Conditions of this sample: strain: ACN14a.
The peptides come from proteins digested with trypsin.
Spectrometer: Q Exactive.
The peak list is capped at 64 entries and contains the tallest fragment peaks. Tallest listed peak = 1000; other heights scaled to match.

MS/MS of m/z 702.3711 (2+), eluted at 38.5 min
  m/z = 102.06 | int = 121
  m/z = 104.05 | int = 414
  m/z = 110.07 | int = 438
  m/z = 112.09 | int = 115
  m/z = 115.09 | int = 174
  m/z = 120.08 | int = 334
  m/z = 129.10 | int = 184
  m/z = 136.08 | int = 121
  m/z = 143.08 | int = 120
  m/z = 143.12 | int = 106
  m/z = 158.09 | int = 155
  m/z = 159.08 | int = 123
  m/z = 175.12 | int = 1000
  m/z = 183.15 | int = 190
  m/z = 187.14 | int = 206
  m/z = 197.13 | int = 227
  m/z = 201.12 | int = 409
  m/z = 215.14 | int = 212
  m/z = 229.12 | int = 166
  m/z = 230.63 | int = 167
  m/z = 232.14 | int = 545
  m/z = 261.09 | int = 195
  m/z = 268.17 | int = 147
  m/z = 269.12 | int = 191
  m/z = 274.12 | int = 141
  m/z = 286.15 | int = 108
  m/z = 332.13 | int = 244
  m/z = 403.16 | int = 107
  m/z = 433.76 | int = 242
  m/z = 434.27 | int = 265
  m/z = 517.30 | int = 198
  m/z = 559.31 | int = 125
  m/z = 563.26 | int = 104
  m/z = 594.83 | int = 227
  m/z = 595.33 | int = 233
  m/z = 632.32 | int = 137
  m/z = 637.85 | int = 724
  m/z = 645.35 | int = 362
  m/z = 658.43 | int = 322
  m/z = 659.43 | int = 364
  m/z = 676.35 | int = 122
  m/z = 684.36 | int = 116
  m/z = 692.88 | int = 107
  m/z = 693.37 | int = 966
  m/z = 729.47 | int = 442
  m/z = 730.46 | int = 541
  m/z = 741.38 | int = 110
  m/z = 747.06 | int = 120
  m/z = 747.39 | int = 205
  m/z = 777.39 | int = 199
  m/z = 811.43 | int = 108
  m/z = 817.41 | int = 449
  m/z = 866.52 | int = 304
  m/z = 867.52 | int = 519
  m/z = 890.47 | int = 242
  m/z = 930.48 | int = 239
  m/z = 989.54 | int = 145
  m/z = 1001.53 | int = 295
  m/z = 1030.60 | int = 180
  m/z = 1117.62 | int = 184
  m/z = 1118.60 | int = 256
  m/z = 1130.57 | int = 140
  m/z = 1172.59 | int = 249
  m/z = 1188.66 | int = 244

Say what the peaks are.
* 175.12 = y1+ +R
* 232.14 = y2+ +G
* 563.26 = y5+ +MAE
* 676.35 = y6+ +L
* 777.39 = y7+ +T
* 890.47 = y8+ +L
* 989.54 = y9+ +V
* 1118.60 = y10+ +E
* 637.85 = y11++ +R
* 286.15 = b2+ +ER
* 1172.59 = b10+
* 158.09 = y1-NH3+
* 269.12 = b2-NH3+
* 102.06 = a1+
* 693.37 = prec-H2O++
* 332.13 = int MAE
* 104.05 = imm(M)
* 112.09 = imm(R-NH3)

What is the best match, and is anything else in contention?
EREVLTLMAEGR - 0.99
Another precursor seems to contribute: AAMEALNADLQEK/2 at m/z 702.35, with b2+ 143.08, b3+ 274.12, b4+ 403.16, y4+ 517.30, y8+ 930.48, y9+ 1001.53, y10+ 1130.57